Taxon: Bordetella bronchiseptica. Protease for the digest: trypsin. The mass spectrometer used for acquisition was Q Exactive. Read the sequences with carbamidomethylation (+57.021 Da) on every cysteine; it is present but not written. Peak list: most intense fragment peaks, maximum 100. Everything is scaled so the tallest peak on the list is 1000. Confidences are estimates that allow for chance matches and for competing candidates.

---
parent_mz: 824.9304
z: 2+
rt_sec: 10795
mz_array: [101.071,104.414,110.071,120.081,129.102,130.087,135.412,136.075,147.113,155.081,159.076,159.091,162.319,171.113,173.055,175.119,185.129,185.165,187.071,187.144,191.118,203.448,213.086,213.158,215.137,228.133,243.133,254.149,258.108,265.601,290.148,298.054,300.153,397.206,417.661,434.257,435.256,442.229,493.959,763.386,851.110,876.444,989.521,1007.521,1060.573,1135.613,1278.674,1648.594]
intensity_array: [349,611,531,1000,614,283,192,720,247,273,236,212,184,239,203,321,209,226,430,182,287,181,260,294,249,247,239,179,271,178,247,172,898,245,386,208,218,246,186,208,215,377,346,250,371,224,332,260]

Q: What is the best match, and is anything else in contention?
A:
1. GELAFAAINVNDSVTK | secure

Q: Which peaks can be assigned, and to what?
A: {"120.081": "F immonium", "129.102": "y1-H2O", "130.087": "y1-NH3", "147.113": "y1", "159.076": "a2", "187.071": "b2", "290.148": "internal AFA", "300.153": "b3", "434.257": "y4", "876.444": "y8", "989.521": "y9", "1060.573": "y10", "1278.674": "y12"}